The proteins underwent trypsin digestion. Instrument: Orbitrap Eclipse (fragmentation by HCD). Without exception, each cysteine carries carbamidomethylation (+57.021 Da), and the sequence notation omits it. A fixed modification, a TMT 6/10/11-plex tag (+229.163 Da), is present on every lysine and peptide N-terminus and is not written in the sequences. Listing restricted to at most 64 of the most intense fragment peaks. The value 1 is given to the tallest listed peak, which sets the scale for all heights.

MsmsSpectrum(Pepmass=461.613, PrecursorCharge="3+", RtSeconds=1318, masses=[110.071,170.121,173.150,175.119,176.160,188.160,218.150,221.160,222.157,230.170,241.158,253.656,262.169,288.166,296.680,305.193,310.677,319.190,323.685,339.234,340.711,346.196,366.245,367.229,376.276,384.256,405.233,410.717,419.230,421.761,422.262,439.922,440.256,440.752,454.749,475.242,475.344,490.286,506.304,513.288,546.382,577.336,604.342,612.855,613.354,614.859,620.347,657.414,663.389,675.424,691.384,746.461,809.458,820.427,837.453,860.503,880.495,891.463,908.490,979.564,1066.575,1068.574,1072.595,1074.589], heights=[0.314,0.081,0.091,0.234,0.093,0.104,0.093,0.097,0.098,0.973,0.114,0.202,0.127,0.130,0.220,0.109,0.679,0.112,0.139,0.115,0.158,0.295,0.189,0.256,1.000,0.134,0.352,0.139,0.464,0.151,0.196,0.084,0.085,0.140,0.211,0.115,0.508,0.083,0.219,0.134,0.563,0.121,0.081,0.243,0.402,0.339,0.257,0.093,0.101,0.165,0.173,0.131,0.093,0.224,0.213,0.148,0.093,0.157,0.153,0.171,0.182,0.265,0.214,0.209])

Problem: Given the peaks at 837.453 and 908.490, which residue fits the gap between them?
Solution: Spacing 71.037 -> alanine (A), residue mass 71.037.

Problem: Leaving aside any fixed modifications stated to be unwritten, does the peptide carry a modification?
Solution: No, none to report.

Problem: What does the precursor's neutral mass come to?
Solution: 1381.817 Da, the result of (m/z minus 1.00728) times 3.

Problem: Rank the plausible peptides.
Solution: HRNAEAVK [firm, 99%]

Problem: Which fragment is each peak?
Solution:
mz,ion
110.071,Imm-H
230.170,intact tag
253.656,b2-NH3++
262.169,b2++
310.677,b3-NH3++
319.190,b3++
339.234,a1+
346.196,b4-NH3++
367.229,b1+
376.276,y1+
410.717,b5-NH3++
419.230,b5++
454.749,b6++
475.344,y2+
506.304,b2-NH3+
546.382,y3+
620.347,b3-NH3+
657.414,y4-H2O+
675.424,y4+
691.384,b4-NH3+
746.461,y5+
809.458,a5+
820.427,b5-NH3+
837.453,b5+
860.503,y6+
880.495,a6+
891.463,b6-NH3+
908.490,b6+

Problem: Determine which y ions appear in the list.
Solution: y1, y2, y3, y4, y5 and y6.

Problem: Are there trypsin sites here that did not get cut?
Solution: Yes, 1: after R2.